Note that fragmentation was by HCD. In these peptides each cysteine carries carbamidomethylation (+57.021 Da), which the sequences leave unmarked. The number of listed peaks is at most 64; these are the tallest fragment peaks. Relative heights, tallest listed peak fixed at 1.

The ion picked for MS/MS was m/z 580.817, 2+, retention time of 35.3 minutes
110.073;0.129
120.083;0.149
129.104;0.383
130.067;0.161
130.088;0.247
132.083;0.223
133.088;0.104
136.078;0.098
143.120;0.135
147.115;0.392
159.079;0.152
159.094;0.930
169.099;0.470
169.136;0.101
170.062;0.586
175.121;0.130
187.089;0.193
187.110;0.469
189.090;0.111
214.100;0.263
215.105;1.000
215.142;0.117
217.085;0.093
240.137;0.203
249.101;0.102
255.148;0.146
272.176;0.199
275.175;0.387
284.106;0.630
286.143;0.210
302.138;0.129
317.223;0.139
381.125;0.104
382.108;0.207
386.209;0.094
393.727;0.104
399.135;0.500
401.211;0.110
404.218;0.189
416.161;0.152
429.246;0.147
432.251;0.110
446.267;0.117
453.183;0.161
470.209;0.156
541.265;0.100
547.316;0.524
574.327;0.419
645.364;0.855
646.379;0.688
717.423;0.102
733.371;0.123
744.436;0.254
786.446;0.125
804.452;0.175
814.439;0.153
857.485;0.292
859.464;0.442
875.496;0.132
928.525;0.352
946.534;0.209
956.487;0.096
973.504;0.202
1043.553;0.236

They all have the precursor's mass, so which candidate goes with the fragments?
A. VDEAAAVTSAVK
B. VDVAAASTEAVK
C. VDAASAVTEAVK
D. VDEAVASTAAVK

Choice C, VDAASAVTEAVK.

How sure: high
Peak labels:
129.10  y1-H2O
130.09  y1-NH3
147.12  y1
187.11  a2
215.11  b2
286.14  b3
302.14  internal TEA
317.22  y3
393.73  y8-H2O²⁺
401.21  internal AVTE
429.25  y9-H2O²⁺
446.27  y4
547.32  y5
646.38  y6
717.42  y7
786.45  y8-H2O
804.45  y8
857.49  y9-H2O
875.50  y9
928.53  y10-H2O
946.53  y10
1043.55  y11-H2O